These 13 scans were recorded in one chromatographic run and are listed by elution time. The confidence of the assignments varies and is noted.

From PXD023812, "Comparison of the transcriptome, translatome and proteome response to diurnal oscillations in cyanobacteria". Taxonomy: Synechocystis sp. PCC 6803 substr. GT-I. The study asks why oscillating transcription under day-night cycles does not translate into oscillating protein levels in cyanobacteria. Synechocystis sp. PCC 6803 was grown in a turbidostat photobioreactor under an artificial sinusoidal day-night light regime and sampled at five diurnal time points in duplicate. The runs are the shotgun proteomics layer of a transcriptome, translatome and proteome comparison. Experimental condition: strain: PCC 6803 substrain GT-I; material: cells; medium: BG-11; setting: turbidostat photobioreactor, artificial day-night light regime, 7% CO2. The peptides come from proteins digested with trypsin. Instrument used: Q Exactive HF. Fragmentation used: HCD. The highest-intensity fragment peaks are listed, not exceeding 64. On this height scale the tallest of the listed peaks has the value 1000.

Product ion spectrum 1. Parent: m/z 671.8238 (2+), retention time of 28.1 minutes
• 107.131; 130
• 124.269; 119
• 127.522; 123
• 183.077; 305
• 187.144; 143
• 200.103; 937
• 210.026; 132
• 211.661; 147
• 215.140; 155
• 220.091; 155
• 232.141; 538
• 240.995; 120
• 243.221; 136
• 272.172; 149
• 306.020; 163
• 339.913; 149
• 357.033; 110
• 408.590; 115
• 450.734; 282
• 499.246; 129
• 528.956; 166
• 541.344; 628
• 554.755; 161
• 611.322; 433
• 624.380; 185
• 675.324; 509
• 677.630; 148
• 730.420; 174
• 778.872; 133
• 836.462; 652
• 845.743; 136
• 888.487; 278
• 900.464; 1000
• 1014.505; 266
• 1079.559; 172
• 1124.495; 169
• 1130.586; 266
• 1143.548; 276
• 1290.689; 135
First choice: AQENPDM[Oxidation]PLVGR (0.90)
Fragment annotation: b2-NH3+ 183.077, b2+ 200.103, y2+ 232.141, y8++ 450.734, y9-NH3++ 499.246, y5+ 541.344, y6-CH4SO+ 624.380, y8-CH4SO+ 836.462, y8+ 900.464, y9+ 1014.505, y10+ 1143.548

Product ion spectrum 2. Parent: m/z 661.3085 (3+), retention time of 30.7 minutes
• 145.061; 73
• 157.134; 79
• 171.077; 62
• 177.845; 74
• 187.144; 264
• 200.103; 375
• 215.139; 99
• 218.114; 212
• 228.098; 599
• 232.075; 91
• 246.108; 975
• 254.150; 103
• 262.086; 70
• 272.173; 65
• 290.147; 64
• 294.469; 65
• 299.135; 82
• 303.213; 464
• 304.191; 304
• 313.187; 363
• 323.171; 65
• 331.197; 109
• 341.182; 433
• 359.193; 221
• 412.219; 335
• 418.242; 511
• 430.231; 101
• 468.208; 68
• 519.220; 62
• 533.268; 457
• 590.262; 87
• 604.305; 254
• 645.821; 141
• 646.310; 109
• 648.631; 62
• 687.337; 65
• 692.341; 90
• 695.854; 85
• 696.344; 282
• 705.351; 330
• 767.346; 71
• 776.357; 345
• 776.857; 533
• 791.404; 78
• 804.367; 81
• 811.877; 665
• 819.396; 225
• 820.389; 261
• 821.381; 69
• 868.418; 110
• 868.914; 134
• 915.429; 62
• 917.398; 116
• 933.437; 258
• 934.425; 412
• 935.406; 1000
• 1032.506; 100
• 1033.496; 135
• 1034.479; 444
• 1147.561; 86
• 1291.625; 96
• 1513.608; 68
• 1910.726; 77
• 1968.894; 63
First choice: no confident match

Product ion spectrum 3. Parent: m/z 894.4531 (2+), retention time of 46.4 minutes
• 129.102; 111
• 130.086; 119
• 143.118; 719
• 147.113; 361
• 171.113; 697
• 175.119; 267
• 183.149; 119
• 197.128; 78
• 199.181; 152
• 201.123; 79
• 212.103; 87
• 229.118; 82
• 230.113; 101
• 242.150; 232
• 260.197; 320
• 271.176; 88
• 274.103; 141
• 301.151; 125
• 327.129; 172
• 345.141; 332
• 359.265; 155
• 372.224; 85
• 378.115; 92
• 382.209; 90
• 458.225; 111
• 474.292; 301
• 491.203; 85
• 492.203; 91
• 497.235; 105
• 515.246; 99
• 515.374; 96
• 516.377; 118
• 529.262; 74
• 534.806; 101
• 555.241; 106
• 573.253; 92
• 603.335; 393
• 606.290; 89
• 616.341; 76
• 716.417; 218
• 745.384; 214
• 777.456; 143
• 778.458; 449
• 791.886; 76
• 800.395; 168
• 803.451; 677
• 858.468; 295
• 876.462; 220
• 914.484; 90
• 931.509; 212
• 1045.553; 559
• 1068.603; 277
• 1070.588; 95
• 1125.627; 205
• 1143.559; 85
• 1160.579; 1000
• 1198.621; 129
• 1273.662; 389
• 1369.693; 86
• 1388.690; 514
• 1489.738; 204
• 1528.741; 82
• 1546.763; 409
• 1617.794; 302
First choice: none found

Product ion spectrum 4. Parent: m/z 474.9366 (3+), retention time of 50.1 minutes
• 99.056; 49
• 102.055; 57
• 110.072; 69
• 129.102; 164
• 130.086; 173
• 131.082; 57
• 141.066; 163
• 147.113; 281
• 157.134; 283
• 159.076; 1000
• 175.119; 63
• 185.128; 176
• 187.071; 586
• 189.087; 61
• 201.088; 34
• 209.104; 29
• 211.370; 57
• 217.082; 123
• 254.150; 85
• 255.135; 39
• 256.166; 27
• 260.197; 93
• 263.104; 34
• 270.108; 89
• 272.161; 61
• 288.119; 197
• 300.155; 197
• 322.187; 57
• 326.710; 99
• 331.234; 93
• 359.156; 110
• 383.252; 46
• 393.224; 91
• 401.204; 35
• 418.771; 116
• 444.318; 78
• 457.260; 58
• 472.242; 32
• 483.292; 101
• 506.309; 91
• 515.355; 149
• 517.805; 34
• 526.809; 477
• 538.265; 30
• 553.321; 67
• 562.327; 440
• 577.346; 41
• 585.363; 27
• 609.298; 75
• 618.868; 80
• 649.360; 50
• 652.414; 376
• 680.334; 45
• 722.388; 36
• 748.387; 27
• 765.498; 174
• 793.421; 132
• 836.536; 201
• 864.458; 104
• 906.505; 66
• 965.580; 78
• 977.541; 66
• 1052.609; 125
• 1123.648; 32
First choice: DALASEAIHALALK (0.99)
Fragment annotation: immonium E 102.055, immonium H 110.072, y1-H2O+ 129.102, y1-NH3+ 130.086, y1+ 147.113, internal AL-CO 157.134, a2+ 159.076, internal AL 185.128, b2+ 187.071, internal SE-CO 189.087, internal EA 201.088, internal HA 209.104, internal SE 217.082, internal ALA 256.166, y2+ 260.197, internal ASE-H2O 270.108, a3+ 272.161, internal ASE 288.119, b3+ 300.155, internal AIH 322.187, y6++ 326.710, y3+ 331.234, internal ASEA 359.156, y7++ 383.252, internal AIHA 393.224, internal LASE 401.204, y8++ 418.771, y4+ 444.318, y9++ 483.292, y5+ 515.355, y10-H2O++ 517.805, y10++ 526.809, y11-H2O++ 553.321, y11++ 562.327, y12++ 618.868, y6+ 652.414, y7+ 765.498, y8+ 836.536, y9+ 965.580, y10+ 1052.609, y11+ 1123.648

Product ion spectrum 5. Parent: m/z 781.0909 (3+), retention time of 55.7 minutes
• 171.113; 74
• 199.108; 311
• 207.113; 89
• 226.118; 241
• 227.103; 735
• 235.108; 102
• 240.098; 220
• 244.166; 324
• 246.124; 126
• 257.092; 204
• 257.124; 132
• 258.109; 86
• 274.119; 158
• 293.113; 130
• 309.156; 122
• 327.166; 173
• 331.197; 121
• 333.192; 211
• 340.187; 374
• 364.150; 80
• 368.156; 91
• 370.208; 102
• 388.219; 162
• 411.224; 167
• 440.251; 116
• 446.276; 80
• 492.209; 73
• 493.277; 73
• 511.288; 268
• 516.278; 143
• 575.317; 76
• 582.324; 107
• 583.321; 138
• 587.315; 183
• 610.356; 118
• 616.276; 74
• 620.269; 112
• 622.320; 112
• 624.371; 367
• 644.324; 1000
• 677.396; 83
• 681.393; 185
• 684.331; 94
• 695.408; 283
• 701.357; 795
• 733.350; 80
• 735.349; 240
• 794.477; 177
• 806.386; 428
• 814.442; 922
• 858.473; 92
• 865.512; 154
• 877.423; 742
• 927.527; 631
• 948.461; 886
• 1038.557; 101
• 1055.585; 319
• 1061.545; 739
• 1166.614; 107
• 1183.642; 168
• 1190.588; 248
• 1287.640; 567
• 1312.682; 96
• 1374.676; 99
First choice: no reliable match
Several fragments fit a peptide of similar m/z: WSPELAAAC[Carbamidomethyl]ELWK (2+, m/z 780.88): b2+ 274.119, y2+ 333.192, y3+ 446.276, y4+ 575.317, b6+ 684.331, y5+ 735.349, y6+ 806.386, y7+ 877.423, y8+ 948.461, y9+ 1061.545, y10+ 1190.588, y11+ 1287.640, y12+ 1374.676

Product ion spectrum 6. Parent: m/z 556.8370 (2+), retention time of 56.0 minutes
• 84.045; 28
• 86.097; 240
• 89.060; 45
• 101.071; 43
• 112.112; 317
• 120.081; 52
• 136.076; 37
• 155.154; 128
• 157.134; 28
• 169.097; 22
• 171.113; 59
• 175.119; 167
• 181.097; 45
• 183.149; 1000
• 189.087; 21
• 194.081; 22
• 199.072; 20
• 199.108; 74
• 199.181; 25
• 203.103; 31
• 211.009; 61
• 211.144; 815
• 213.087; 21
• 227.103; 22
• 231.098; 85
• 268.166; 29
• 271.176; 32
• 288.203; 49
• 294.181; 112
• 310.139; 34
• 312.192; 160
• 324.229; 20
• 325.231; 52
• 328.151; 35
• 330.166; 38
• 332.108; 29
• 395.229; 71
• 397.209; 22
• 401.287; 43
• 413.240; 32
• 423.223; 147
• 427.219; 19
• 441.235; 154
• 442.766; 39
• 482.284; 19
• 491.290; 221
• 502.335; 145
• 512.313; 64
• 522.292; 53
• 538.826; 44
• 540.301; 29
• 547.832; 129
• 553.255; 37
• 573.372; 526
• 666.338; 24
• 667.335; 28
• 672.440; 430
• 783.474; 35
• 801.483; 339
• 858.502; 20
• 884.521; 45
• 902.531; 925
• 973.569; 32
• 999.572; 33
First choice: unknown

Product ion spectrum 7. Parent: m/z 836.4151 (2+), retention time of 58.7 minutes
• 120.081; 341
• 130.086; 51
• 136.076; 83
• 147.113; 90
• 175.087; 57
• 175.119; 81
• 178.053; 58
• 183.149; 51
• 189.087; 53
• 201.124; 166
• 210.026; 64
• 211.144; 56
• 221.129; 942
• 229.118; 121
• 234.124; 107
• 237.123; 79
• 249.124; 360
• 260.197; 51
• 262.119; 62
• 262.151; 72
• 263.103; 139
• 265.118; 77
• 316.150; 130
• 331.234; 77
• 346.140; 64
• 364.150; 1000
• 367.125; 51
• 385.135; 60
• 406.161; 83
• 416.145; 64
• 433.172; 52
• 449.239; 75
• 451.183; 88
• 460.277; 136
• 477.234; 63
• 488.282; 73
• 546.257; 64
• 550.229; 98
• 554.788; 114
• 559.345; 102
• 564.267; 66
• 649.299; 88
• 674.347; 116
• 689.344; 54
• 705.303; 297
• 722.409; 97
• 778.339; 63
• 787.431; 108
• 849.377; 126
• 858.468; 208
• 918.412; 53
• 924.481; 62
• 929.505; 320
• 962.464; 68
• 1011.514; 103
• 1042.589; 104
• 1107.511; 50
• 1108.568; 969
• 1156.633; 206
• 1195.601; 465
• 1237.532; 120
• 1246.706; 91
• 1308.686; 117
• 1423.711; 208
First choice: none found

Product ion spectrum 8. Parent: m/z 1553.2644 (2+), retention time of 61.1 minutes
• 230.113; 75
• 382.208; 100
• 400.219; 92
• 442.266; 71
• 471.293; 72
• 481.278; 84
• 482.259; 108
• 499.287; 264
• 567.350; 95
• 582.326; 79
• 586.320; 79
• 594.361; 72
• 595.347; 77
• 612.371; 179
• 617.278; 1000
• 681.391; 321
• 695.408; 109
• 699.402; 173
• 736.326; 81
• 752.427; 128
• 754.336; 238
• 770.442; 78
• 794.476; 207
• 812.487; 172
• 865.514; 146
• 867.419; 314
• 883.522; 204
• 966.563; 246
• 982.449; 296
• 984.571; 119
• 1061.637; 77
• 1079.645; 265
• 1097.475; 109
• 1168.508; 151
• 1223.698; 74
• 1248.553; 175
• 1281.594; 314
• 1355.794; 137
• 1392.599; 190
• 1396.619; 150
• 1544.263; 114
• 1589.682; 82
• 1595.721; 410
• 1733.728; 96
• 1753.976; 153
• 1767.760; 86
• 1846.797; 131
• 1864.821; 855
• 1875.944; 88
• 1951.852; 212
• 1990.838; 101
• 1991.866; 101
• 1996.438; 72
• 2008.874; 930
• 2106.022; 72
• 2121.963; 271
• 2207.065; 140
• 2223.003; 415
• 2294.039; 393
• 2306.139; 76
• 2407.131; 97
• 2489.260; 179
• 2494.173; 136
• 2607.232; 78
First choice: GLTQVLSLATLGSPGDAQDLADDLHPEDEK (0.99)
Fragment annotation: internal TQ 230.113, b4-H2O+ 382.208, b4+ 400.219, internal LTQV 442.266, a5+ 471.293, b5-H2O+ 481.278, b5-NH3+ 482.259, b5+ 499.287, b6-H2O+ 594.361, b6-NH3+ 595.347, b6+ 612.371, y5+ 617.278, b7-H2O+ 681.391, b7+ 699.402, y6-H2O+ 736.326, y6+ 754.336, b8-H2O+ 794.476, b8+ 812.487, b9-H2O+ 865.514, y7+ 867.419, b9+ 883.522, b10-H2O+ 966.563, y8+ 982.449, b10+ 984.571, b11-H2O+ 1079.645, y9+ 1097.475, y10+ 1168.508, b13-H2O+ 1223.698, y11+ 1281.594, y12+ 1396.619, parent-H2O++ 1544.263, y14+ 1595.721, y16+ 1767.760, y17-H2O+ 1846.797, y17+ 1864.821, y18+ 1951.852, y19+ 2008.874, y20+ 2121.963, y21+ 2223.003, y22+ 2294.039, y23+ 2407.131, b25+ 2489.260, y24+ 2494.173, y25+ 2607.232

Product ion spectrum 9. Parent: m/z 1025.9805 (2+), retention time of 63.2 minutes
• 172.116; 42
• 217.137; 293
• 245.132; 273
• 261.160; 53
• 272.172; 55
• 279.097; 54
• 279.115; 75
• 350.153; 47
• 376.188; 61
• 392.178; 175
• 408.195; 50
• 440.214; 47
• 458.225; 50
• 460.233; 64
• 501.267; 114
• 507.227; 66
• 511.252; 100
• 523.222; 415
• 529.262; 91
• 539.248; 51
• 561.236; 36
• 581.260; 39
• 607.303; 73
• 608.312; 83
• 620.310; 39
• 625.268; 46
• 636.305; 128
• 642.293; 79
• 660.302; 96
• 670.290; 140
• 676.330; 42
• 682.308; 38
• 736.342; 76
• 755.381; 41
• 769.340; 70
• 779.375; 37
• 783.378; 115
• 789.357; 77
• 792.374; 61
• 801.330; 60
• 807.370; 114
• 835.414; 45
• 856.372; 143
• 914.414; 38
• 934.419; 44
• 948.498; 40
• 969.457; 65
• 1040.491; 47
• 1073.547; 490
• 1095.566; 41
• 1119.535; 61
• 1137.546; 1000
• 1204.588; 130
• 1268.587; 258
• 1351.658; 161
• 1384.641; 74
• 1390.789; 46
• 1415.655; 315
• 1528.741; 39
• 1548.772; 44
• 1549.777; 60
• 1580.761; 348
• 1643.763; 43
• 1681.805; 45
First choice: MIYDIFMPALSSTM[Oxidation]TEGK (0.99)
Fragment annotation: a2+ 217.137, b2+ 245.132, internal IF 261.160, internal YD 279.097, internal FM 279.115, internal DIF 376.188, internal IYD 392.178, b3+ 408.195, internal DIFM 507.227, b4+ 523.222, internal YDIF 539.248, y5+ 581.260, a5+ 608.312, b5+ 636.305, y6+ 682.308, a6+ 755.381, y7+ 769.340, b6+ 783.378, y8-CH4SO+ 792.374, y8+ 856.372, b7+ 914.414, y9+ 969.457, y10+ 1040.491, y11-CH4SO+ 1073.547, y11-H2O+ 1119.535, y11+ 1137.546, y12-CH4SO+ 1204.588, y12+ 1268.587, y13-CH4SO+ 1351.658, y13+ 1415.655, y14+ 1528.741, y15+ 1643.763

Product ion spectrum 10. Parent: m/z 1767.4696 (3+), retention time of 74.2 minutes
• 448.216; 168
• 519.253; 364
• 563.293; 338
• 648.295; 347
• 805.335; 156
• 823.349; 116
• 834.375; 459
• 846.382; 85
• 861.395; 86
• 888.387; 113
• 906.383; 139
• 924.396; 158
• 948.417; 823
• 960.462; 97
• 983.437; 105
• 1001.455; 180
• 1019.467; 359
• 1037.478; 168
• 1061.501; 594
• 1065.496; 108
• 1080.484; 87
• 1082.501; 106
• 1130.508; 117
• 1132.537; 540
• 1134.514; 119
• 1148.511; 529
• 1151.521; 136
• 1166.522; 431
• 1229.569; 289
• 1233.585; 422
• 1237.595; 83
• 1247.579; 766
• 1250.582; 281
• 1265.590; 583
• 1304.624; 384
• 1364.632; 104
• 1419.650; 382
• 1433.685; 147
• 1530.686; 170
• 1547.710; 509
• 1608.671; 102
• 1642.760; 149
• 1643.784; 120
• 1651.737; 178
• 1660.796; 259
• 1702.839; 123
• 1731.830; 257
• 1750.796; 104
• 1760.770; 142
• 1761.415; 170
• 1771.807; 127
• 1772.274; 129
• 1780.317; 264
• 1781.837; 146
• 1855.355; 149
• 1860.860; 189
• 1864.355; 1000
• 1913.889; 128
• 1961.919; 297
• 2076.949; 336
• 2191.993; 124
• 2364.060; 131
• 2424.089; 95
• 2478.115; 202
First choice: unassigned

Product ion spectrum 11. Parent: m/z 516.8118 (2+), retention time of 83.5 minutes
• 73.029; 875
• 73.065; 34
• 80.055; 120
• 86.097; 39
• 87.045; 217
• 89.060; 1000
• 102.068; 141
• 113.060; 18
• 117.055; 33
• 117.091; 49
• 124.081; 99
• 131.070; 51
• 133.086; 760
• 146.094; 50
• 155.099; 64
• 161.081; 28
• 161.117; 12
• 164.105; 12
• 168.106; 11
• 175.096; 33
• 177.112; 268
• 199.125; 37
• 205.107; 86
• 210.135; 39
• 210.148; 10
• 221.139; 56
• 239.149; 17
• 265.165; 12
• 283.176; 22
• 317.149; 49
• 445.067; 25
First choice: no reliable match

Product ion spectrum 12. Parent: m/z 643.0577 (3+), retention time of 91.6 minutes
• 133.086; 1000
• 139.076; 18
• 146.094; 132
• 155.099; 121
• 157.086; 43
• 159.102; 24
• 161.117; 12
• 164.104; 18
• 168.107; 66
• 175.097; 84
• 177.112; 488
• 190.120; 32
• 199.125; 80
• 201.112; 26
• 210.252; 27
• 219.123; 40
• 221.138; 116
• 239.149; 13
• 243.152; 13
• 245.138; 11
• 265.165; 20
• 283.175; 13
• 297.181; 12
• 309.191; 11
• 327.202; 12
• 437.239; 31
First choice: not identified

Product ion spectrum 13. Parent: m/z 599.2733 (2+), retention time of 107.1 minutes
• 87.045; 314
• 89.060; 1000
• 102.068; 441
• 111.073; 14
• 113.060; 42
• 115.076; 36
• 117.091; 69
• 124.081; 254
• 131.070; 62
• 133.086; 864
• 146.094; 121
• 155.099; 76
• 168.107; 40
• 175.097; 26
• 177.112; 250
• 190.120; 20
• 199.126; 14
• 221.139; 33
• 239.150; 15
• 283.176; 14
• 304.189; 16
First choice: no peptide assigned